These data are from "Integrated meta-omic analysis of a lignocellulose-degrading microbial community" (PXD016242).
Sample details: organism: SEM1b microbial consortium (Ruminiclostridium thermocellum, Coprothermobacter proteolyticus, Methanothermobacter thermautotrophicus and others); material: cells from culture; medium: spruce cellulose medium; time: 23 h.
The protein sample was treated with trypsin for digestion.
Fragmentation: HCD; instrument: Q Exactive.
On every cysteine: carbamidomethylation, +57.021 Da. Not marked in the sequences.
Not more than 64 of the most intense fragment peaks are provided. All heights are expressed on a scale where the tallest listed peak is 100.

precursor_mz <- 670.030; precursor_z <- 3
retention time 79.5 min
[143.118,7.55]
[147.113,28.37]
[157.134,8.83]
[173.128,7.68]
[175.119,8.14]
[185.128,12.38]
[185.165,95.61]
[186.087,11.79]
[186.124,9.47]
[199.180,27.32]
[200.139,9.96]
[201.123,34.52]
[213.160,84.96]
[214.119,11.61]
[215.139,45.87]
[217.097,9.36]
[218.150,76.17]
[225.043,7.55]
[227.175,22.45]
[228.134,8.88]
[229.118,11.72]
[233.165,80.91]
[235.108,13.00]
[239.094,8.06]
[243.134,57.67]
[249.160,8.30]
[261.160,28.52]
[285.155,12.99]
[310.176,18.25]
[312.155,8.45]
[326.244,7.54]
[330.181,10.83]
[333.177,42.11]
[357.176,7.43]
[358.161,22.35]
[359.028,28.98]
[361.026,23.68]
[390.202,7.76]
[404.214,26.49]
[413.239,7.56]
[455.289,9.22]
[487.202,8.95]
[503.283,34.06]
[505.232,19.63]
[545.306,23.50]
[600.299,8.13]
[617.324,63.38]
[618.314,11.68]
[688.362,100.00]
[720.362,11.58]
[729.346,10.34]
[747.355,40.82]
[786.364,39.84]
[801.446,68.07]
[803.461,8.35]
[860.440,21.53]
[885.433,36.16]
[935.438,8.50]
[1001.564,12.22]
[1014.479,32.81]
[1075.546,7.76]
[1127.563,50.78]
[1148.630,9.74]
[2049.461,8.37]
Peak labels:
* 147.113 = y1 +K
* 218.150 = y2 +A
* 333.177 = y3 +D
* 404.214 = y4 +A
* 503.283 = y5 +V
* 617.324 = y6 +N
* 688.362 = y7 +A
* 801.446 = y8 +L
* 1001.564 = y10 +SL
* 1148.630 = y11 +F
* 261.160 = b2 +FI
* 390.202 = b3 +E
* 505.232 = b4 +N(deam)
* 618.314 = b5 +L
* 747.355 = b6 +E
* 860.440 = b7 +I
* 200.139 = y2-H2O
* 201.123 = y2-NH3
* 600.299 = b5-H2O
* 729.346 = b6-H2O
* 233.165 = a2
* 157.134 = internal LA-CO
* 185.128 = internal LA
* 186.087 = internal AN
* 186.124 = internal NV-CO
* 199.180 = internal LL-CO
* 214.119 = internal NV
* 215.139 = internal IE-CO
* 217.097 = internal FS-H2O
* 227.175 = internal LL
* 229.118 = internal N(deam)L
* 235.108 = internal FS
* 243.134 = internal IE
* 285.155 = internal ANV
* 357.176 = internal VADA
* 358.161 = internal IEN(deam)
* 487.202 = internal EN(deam)LE
First choice: FIEN(deam)LEIFSLLANVADAK (very high)
Elemental formula: C93H146N20O29
Calculated mass: 2007.0565 Da
Matched intensity: 64%
Backbone bonds with an ion: 15 of 17
From protein: O-acetylhomoserine/O-acetylserine sulfhydrylase (Cthe_1842, A3DGI4)
Residues: 358-375
Taxon: Acetivibrio thermocellus
Neutral mass: 2007.068 Da
Stretches of unproven order: F1-I2, S9-L10